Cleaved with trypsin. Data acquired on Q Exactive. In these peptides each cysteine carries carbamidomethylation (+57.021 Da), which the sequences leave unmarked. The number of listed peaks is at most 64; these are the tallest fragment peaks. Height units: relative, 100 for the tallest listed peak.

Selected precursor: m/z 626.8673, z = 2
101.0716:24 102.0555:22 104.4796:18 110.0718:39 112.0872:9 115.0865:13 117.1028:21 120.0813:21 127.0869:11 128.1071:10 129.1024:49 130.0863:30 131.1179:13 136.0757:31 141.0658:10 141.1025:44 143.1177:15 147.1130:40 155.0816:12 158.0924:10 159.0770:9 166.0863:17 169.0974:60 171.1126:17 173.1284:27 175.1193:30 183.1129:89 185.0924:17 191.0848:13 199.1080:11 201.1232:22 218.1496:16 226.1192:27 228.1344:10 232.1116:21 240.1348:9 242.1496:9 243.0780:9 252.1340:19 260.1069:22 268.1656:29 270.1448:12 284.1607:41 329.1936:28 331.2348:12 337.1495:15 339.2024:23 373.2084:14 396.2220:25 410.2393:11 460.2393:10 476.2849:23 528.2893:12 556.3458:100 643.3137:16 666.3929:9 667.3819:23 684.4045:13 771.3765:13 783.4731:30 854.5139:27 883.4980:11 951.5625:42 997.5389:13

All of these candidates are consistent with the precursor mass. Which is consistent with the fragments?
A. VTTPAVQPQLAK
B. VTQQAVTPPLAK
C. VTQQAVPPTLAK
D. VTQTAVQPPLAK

Candidate A.

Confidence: 99%
Fragment assignments:
147.1130	y1
218.1496	y2
331.2348	y3
556.3458	y5
684.4045	y6
783.4731	y7
854.5139	y8
951.5625	y9
476.2849	y9++
201.1232	b2
129.1024	y1-H2O
130.0863	y1-NH3
667.3819	y6-NH3
183.1129	b2-H2O
284.1607	b3-H2O
173.1284	a2
252.1340	internal TPA-H2O
268.1656	internal PAV
270.1448	internal TPA
339.2024	internal PQL
396.2220	internal PAVQ
410.2393	internal PQLA
101.0716	immonium Q
Likely interfering peptide: RQVVLTGENLQDAQPGR (3+), giving y1 175.1193, y3 329.1936, y5 528.2893, y6 643.3137, y7 771.3765, b8 883.4980, b9 997.5389